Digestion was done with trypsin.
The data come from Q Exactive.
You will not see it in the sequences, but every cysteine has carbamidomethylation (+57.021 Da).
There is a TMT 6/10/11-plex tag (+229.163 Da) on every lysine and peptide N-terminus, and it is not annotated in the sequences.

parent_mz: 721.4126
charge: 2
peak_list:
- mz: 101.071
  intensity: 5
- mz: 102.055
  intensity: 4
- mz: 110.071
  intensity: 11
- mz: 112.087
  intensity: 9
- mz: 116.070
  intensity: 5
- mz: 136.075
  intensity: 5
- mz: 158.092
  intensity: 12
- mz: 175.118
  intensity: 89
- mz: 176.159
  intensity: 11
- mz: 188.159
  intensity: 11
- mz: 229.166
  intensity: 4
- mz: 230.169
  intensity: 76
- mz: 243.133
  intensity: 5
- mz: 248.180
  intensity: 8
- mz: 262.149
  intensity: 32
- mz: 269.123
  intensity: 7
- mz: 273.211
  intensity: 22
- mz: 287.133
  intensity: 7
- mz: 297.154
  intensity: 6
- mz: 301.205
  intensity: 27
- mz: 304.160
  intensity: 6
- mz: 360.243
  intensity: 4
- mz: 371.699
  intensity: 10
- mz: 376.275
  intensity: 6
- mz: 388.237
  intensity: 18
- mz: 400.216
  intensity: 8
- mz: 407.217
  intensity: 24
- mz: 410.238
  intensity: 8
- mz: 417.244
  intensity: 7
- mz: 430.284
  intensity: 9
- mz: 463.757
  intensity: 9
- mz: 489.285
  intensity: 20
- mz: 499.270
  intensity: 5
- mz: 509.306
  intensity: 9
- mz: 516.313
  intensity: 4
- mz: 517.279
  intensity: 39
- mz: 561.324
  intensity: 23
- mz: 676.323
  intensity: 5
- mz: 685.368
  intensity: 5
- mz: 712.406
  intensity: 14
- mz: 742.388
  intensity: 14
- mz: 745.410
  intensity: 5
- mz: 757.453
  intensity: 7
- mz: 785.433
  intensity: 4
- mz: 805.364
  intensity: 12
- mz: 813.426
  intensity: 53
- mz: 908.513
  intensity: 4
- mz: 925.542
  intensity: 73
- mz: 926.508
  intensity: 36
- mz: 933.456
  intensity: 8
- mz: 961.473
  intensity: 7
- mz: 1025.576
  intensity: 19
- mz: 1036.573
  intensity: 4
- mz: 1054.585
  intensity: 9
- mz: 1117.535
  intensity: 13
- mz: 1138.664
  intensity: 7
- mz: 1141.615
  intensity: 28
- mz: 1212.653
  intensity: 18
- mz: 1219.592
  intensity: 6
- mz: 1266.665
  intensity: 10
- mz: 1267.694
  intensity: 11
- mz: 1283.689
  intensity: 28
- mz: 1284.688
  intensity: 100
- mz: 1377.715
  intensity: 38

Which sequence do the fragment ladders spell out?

With a charge of 2+, the precursor at m/z 721.4126 amounts to 1440.811 Da as a neutral molecule.

From the C-terminus, the y series, with water plus one proton (19.018) as its origin:
y1 175.118: +156.100 = R
y2 304.160: +129.042 = E
y3 417.244: +113.084 = L/I
y4 516.313: +99.069 = V
y 757.453: +241.140 = tentatively L/I + Q, order unknown
y 925.542: +168.089 = tentatively A + P, order unknown
y 1054.585: +129.043 = E
y 1141.615: +87.030 = S
The last y ion falls 300.20 short of MH+, which corresponds to A with the terminal +229.16

The b series goes from the N-terminus, and its starting value is a proton (1.007):
b1 301.205: +300.198 = A with the terminal +229.16
b2 388.237: +87.032 = S
b3 517.279: +129.042 = E
b5 685.368: +168.089 = tentatively A + P, order unknown
b6 742.388: +57.020 = G
b7 813.426: +71.038 = A
b8 926.508: +113.082 = L/I
b9 1025.576: +99.068 = V
b10 1138.664: +113.088 = L/I
b11 1267.694: +129.030 = E
The whole peptide (MH+ - H2O) lies 156.11 above the last b ion, matching R

So far the sequence reads ASE[168.089]GALVLER, with masses in place of the unread parts. Read L as L or I.

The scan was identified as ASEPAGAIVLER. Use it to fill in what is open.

168.089: PA, 168.090 by calculation
Peptide mass: 1440.814 Da (calculated).

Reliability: 0.99
Assignments:
y1	175.118
y2	304.160
y3	417.244
y4	516.313
y7	757.453
y9	925.542
y10	1054.585
y11	1141.615
b1	301.205
b2	388.237
b3	517.279
b5	685.368
b6	742.388
b7	813.426
b8	926.508
b9	1025.576
b10	1138.664
b11	1267.694
y1-NH3	158.092
y2-NH3	287.133
y3-NH3	400.216
y10-H2O	1036.573
b3-H2O	499.270
a1	273.211
a2	360.243
a3	489.285
a7	785.433
p-H2O^2+	712.406
int LE	243.133
int PAGA	297.154
int PAGAI	410.238
int PAGAIV	509.306
immonium E	102.055
immonium R-NH3	112.087
cleaved tag	230.169